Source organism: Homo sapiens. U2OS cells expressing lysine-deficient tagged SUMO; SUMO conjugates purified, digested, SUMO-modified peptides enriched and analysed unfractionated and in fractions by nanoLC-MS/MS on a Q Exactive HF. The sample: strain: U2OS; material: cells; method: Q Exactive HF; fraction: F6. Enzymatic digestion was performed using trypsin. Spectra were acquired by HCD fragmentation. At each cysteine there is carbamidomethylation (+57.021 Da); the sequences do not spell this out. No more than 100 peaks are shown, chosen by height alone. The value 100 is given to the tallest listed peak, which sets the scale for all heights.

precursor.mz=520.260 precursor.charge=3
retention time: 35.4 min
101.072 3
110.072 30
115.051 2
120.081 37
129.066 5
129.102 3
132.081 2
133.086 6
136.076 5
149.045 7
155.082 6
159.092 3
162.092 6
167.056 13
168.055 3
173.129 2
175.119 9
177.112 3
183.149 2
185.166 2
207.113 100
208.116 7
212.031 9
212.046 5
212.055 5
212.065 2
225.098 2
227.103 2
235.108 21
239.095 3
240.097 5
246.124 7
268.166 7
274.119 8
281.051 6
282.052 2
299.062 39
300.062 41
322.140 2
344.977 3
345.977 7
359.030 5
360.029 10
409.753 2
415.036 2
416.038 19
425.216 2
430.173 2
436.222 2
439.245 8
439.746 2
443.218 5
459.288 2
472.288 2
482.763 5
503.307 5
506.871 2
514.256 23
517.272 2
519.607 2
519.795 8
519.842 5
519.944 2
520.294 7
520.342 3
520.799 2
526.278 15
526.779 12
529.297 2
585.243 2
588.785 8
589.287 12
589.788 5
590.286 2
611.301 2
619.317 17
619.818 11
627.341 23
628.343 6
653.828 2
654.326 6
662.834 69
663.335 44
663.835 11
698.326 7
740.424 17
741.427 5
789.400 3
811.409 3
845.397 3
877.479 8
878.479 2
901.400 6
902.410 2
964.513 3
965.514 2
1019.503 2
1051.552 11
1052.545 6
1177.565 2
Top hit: SFSWSSHLIAHMR, 99%
Modified residues: none
Molecular formula: C70H103N21O18S
Explained intensity: 60%
Bond coverage: 10 of 12
Protein match: Zinc finger protein 606 (ZNF606, Q8WXB4)
Order not shown by the fragments: S1-F2, H11-M12
Peaks accounted for: 175.119 (y1); 443.218 (y3); 514.256 (y4); 627.341 (y5); 740.424 (y6); 877.479 (y7); 439.245 (y7^2); 964.513 (y8); 482.763 (y8^2); 1051.552 (y9); 526.278 (y9^2); 619.317 (y10^2); 662.834 (y11^2); 235.108 (b2); 322.140 (b3); 517.272 (y9-H2O^2); 653.828 (y11-H2O^2); 654.326 (y11-NH3^2); 207.113 (a2); 225.098 (SH internal); 246.124 (SW-CO internal); 274.119 (SW internal); 425.216 (SSHL internal); 110.072 (imm. H); 120.081 (imm. F); 159.092 (imm. W); 208.116 (a2+i); 439.746 (y7^2+i); 526.779 (y9^2+i); 619.818 (y10^2+i); 628.343 (y5+i); 663.335 (y11^2+i); 663.835 (y11^2+2i); 741.427 (y6+i); 878.479 (y7+i); 965.514 (y8+i)